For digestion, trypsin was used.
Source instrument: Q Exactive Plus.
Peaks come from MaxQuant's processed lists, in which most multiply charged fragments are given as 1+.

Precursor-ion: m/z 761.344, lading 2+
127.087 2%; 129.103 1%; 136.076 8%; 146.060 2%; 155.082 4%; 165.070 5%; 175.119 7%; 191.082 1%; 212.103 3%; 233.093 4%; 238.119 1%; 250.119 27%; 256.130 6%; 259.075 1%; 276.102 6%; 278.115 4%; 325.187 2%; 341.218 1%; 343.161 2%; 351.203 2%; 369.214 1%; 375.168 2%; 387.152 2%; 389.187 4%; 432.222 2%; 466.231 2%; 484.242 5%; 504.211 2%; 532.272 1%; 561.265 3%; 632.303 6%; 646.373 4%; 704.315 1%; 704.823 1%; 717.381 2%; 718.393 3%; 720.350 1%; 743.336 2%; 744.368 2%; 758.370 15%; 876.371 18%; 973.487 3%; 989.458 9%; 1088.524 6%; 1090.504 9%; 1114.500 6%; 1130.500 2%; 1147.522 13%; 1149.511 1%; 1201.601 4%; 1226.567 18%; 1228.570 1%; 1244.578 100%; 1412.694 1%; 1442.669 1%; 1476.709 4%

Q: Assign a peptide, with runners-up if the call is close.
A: NYPGTLDEAEQER
Probability correct: 99%

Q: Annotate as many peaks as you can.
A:
* 175.119 = y1 +R
* 432.222 = y3 +QE
* 561.265 = y4 +E
* 632.303 = y5 +A
* 876.371 = y7 +DE
* 989.458 = y8 +L
* 1090.504 = y9 +T
* 1147.522 = y10 +G
* 1244.578 = y11 +P
* 278.115 = b2 +NY
* 375.168 = b3 +P
* 1130.500 = y10-NH3
* 1226.567 = y11-H2O
* 743.336 = b7-H2O
* 250.119 = a2
* 127.087 = int. PG-CO
* 155.082 = int. PG
* 238.119 = int. PGT-H2O
* 256.130 = int. PGT
* 369.214 = int. PGTL
* 387.152 = int. EQE
* 484.242 = int. PGTLD
* 136.076 = Imm-Y

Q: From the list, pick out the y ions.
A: y1, y3, y4, y5, y7, y8, y9, y10 and y11.

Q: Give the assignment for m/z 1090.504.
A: The identity of the m/z 1090.504 peak is y9: the last 9 residues (TLDEAEQER), charge 1+.

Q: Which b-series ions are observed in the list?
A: b2 and b3.

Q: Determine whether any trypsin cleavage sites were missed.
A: It has none.